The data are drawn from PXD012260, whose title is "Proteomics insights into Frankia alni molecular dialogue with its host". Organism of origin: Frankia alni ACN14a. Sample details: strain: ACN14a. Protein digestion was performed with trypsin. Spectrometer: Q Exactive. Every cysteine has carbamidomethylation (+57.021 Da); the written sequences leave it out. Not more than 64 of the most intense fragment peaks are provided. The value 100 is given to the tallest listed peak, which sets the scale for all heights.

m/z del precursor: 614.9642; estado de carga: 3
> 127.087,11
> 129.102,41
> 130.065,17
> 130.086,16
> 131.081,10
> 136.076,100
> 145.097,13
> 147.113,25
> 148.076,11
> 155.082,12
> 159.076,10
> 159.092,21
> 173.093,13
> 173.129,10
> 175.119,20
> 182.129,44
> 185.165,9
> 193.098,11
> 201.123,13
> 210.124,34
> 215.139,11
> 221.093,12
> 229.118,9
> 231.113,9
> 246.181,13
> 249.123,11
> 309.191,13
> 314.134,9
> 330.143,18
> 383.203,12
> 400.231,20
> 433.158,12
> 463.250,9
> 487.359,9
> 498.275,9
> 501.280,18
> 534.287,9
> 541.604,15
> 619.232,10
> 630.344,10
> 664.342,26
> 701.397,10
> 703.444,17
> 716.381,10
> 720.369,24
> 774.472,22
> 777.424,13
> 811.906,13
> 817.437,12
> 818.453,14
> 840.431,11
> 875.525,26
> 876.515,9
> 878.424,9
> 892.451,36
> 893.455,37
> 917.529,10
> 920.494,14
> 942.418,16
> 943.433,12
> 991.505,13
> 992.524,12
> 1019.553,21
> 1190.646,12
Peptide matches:
- YGPGMM[Oxidation]WETATDKIVK [about even]
- YGPGM[Oxidation]MWETATDKIVK [less likely]
Too few site-determining ions to place the modification firmly.
Source protein: Adrenodoxin reductase (FRAAL2849, Q0RLW0); Location: 210-225; Measured neutral mass: 1841.871 Da
Peaks accounted for (first sequence): 136.076 imm Y; 129.102 y1-H2O+; 875.525 y8+; 147.113 y1+; 774.472 y7+; 159.092 imm W; 703.444 y6+; 130.086 y1-NH3+; 541.604 y14+++; 246.181 y2+; 811.906 y14++; 433.158 int. PGMM[Oxidation]; 1190.646 y10+; 221.093 b2+; 193.098 a2+; 487.359 y4+